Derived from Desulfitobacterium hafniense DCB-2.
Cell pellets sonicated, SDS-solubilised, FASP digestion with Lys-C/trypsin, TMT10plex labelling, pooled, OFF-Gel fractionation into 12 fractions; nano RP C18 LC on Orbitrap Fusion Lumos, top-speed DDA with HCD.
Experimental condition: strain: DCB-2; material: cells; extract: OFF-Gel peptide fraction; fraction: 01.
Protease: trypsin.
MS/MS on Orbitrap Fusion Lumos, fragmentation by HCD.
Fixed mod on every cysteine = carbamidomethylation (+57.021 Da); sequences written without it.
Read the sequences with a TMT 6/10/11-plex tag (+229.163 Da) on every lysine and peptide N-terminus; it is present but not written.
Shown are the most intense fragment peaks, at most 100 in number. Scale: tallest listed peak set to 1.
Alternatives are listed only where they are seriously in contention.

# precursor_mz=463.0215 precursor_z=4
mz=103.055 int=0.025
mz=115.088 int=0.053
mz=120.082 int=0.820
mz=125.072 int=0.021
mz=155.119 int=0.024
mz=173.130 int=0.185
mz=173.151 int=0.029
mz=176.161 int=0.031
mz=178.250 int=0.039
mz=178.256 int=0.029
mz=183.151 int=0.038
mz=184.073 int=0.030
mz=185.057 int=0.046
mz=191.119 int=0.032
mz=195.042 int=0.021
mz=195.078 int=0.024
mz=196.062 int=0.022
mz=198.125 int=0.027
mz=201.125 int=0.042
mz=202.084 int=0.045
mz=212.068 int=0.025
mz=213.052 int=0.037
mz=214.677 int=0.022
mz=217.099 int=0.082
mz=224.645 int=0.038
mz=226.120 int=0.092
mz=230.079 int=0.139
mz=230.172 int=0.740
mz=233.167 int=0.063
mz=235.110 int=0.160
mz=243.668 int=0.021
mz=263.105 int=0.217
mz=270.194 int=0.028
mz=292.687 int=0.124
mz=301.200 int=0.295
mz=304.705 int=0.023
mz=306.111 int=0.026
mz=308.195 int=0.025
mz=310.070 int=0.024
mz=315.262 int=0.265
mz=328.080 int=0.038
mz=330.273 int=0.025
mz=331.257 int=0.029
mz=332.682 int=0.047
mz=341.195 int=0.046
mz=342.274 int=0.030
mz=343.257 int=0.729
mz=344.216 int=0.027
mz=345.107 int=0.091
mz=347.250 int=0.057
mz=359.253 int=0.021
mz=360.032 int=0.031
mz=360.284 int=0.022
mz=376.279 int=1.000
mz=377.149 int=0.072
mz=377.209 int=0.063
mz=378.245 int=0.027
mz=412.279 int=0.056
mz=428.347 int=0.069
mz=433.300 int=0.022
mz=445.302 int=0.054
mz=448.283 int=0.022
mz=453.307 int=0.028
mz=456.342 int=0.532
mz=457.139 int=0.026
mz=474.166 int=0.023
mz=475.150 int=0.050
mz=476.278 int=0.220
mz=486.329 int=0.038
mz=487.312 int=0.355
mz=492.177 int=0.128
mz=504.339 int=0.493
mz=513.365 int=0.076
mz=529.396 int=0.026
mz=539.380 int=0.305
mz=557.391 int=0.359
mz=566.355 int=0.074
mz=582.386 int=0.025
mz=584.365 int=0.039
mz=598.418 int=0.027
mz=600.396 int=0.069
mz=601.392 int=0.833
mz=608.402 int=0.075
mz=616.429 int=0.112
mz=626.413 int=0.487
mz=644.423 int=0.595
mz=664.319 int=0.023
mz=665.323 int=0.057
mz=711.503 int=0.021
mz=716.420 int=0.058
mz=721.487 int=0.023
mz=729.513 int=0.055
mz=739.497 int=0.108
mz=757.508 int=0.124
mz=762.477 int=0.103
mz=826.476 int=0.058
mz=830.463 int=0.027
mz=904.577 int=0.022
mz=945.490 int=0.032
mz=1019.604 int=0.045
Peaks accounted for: y1 +K 376.28; y2 +Q 504.34; y3 +P 601.39; y3²⁺ 301.20; y4 +D 716.42; y5 +N 830.46; y6 +D 945.49; b1 +I 343.26; b2 +I 456.34; b3 +T 557.39; b4 +S 644.42; b5 +I 757.51; b6 +F 904.58; b7 +D 1019.60; y1-NH3 359.25; y2-H2O 486.33; y2-NH3 487.31; y3-NH3 584.37; y3-NH3²⁺ 292.69; b3-H2O 539.38; b4-H2O 626.41; b5-H2O 739.50; a1 315.26; a2 428.35; a3 529.40; a4 616.43; a5 729.51; int. SI-CO 173.13; int. PQ-CO 198.13; int. SI 201.13; int. DN-CO 202.08; int. PQ 226.12; int. DN 230.08; int. FD-CO 235.11; int. FD 263.11; int. DND 345.11; int. FDN 377.15; int. FDND 492.18; immonium F 120.08; whole tag 230.17
Match: IITSIFDNDPQK (confident)
Chemical formula: C78[13C]8H139N17[15N]2O25 | Calculated monoisotopic mass: 1848.0399 Da | Precursor mass error: +9.2 ppm | Cleavages seen: 11 of 11 | Source protein: Redox-sensing transcriptional repressor Rex (rex, B8FVF9) | Taxon: Desulfitobacterium hafniense | Precursor neutral mass: 1848.057 Da | Specificity: one end was not made by the enzyme